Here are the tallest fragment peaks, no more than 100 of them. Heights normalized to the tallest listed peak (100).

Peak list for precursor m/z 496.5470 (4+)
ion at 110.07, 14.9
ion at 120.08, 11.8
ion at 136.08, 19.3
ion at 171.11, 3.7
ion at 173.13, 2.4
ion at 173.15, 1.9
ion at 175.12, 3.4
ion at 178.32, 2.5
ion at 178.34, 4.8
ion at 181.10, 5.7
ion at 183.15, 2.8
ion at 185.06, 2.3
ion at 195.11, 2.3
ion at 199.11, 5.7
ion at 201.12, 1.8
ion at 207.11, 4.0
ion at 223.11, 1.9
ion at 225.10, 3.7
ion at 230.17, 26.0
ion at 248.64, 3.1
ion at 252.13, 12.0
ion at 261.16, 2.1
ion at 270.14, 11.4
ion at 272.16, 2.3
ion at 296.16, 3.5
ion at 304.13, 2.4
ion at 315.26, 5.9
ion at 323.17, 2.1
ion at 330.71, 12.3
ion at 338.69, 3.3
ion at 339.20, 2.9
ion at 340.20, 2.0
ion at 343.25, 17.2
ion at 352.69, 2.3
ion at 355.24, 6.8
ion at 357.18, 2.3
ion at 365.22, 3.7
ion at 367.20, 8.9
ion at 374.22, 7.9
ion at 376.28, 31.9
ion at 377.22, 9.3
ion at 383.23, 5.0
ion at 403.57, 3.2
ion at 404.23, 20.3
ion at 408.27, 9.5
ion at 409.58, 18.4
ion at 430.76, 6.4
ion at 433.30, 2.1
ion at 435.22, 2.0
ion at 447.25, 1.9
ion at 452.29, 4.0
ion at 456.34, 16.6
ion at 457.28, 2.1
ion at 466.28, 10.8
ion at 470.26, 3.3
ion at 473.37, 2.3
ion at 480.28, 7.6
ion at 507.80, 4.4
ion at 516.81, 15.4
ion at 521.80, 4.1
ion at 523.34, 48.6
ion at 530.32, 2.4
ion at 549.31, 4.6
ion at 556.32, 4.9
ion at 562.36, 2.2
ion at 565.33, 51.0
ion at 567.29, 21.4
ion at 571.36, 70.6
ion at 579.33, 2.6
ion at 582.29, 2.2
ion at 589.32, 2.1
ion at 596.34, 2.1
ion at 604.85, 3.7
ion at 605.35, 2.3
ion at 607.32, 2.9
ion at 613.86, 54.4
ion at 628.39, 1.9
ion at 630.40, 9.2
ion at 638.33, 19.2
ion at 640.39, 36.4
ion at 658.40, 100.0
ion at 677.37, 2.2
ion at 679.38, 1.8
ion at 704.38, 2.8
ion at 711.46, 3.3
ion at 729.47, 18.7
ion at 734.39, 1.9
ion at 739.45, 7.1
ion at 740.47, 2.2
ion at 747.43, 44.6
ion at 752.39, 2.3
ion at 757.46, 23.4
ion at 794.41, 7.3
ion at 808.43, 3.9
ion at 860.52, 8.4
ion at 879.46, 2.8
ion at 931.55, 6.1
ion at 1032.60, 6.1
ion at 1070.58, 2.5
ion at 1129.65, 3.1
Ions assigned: 376.28 -> y1 +K[+229.1629], 523.34 -> y2 +F, 330.71 -> y3++ +H, 747.43 -> y4 +S, 374.22 -> y4++, 860.52 -> y5 +I, 430.76 -> y5++, 931.55 -> y6 +A, 466.28 -> y6++, 1032.60 -> y7 +T, 516.81 -> y7++, 1129.65 -> y8 +P, 565.33 -> y8++, 377.22 -> y8+++, 613.86 -> y9++ +P, 409.58 -> y9+++, 343.25 -> b1 +[+229.1629]-L, 456.34 -> b2 +L, 571.36 -> b3 +D, 658.40 -> b4 +S, 757.46 -> b5 +V, 365.22 -> y4-H2O++, 457.28 -> y6-H2O++, 507.80 -> y7-H2O++, 556.32 -> y8-H2O++, 604.85 -> y9-H2O++, 605.35 -> y9-NH3++, 640.39 -> b4-H2O, 739.45 -> b5-H2O, 315.26 -> a1, 630.40 -> a4, 729.47 -> a5, 171.11 -> PT-CO internal, 173.13 -> IS-CO internal, 181.10 -> PT-H2O internal, 195.11 -> PP internal, 199.11 -> PT internal, 201.12 -> IS internal, 225.10 -> SH internal, 252.13 -> PTA-H2O internal, 270.14 -> PTA internal, 272.16 -> AIS internal, 296.16 -> PPT internal, 367.20 -> PPTA internal, 383.23 -> PTAI internal, 470.26 -> PTAIS internal, 480.28 -> PPTAI internal, 607.32 -> PTAISH internal, 110.07 -> immonium H, 120.08 -> immonium F, 230.17 -> tag ion
Best match: [+229.1629]-LLDSVPPTAISHFK[+229.1629], probability 0.99
Formula: C87[13C]8H153N19[15N]2O24
Source protein: Nucleolar RNA helicase 2 (DDX21, Q9NR30)
Location: 582-595
Neutral mass: 1982.159 Da
Order not fixed by the main ion series: none

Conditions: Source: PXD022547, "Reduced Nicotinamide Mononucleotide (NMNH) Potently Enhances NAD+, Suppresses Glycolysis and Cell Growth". The sample derives from Homo sapiens. Experimental condition: material: cultured cells. The digesting enzyme was trypsin. These are HCD spectra acquired on Orbitrap Fusion Lumos.